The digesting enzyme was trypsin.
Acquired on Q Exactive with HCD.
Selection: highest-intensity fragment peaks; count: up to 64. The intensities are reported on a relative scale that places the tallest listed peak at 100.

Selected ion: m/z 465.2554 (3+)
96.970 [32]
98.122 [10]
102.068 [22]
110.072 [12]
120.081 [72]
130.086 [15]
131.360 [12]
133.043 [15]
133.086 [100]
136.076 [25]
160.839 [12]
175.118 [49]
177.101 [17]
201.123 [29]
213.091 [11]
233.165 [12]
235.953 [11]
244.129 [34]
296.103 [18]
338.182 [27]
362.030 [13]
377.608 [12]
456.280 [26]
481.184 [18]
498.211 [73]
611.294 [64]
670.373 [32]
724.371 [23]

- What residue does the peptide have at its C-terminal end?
  The residue is arginine (R).

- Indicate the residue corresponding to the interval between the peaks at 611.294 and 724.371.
  The gap amounts to 113.077; the matching residue is leucine or isoleucine (L/I) at residue mass 113.084.

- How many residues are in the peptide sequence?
  The peptide is 11 residues long.

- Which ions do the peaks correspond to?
  y1 (175.118), y2 (338.182), y3 (498.211), y4 (611.294), y5 (724.371), b2 (244.129), b4 (456.280), b6 (670.373), y3-NH3 (481.184), immonium C(cam) (133.043), immonium Y (136.076)

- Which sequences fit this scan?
  * KDVIVDLLC(+57.02)YR (confidence 0.99)

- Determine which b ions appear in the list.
  b2, b4 and b6.

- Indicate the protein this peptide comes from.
  2-oxoadipate dehydrogenase complex component E1 (Dhtkd1, A2ATU0), residues 422 to 432.

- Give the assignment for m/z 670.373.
  Assignment for m/z 670.373: b6, i.e. the first 6 residues (KDVIVD), charge 1+.